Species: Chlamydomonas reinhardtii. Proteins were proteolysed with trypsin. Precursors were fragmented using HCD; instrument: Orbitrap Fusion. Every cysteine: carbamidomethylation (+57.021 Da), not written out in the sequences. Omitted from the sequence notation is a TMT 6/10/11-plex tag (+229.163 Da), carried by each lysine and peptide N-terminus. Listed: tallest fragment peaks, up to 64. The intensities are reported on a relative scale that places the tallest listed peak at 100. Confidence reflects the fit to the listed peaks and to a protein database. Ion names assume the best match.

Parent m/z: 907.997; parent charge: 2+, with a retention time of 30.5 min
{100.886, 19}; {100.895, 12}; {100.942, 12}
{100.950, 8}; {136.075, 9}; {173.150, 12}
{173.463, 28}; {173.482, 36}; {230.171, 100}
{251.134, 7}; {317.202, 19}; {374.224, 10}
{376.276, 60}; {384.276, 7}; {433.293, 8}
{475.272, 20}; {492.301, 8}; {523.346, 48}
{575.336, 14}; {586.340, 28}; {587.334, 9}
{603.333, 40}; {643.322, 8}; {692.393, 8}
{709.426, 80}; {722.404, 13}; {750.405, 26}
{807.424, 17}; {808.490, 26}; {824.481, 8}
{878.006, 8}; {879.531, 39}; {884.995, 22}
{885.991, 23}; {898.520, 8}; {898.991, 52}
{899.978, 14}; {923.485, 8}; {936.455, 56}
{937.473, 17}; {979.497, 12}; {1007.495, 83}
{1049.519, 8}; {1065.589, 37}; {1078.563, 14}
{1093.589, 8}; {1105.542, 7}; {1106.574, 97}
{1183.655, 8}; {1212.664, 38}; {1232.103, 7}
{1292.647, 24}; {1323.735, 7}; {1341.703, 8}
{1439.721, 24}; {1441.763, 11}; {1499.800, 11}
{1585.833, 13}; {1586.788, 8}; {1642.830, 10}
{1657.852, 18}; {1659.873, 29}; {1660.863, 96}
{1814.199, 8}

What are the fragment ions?
y1 (376.276), y2 (523.346), y3 (709.426), y4 (808.490), y5 (879.531), y7 (1065.589), y8 (1212.664), y10 (1441.763), b1 (317.202), b2 (374.224), b3 (475.272), b4 (603.333), b5 (750.405), b6 (807.424), b7 (936.455), b8 (1007.495), b9 (1106.574), b10 (1292.647), b11 (1439.721), y3-NH3 (692.393), a4 (575.336), a5 (722.404), prec-H2O²⁺ (898.991), intact tag (230.171)

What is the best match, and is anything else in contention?
SGTQFGEAVWFK
ID confidence: 0.99

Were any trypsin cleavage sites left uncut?
None.